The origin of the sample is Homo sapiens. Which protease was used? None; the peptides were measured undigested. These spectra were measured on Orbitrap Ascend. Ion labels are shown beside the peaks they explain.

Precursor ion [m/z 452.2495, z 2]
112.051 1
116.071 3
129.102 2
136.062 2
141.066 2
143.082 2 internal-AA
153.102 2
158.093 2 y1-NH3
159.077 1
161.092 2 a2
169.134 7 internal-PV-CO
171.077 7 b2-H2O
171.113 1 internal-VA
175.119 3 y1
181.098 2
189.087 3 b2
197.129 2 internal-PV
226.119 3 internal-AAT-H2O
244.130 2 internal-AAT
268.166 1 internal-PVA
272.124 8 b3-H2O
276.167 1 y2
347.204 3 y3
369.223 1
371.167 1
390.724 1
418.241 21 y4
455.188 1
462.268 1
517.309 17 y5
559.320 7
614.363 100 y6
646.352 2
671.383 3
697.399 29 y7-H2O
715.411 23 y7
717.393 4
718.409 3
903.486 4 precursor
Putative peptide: STTPVAATR
P(correct): 0.99
Other possibilities: none
Chemical formula: C37H66N12O14 | Calculated monoisotopic mass: 902.4821 Da | Mass error: +2.5 ppm | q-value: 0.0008
Apparently also in the isolation window: NAASPTSVR (2+, m/z 451.74): y4 462.268, y5 559.320, y6 646.352, y7 717.393